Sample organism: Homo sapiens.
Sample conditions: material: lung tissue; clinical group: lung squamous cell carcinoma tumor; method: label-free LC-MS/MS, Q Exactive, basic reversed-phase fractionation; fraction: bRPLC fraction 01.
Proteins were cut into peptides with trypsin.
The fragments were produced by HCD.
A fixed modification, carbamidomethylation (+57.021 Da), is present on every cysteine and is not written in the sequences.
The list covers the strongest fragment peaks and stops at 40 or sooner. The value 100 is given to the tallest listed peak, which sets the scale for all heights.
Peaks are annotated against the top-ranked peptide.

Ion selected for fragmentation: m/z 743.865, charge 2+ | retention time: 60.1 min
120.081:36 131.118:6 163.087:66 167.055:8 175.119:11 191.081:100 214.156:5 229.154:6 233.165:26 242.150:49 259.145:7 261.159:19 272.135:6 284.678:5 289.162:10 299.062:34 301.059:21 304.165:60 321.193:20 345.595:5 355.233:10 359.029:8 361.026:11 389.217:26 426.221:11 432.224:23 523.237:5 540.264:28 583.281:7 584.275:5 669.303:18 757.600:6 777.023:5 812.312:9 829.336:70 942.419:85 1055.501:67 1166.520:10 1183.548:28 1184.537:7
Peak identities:
y1: 175.119
y2: 289.162
y3: 426.221
y4: 540.264
y5: 669.303
y6: 829.336
y7: 942.419
y8: 1055.501
b1: 191.081
b2: 304.165
b3: 432.224
y2-17: 272.135
y4-17: 523.237
y6-17: 812.312
y9-18^2: 583.281
a1: 163.087
LQ-28 internal: 214.156
LQ internal: 242.150
LQL internal: 355.233
immonium F: 120.081
Potential peptides:
1. [+43.0058]-FLQLLCENHNR (confident, 99%)
PTMs: carbamylation on the N-terminus; Calculated mass: 1485.7147 Da; Cleavages seen: 10 of 10; Measured neutral mass: 1485.715 Da; Residues whose order the peaks leave open: none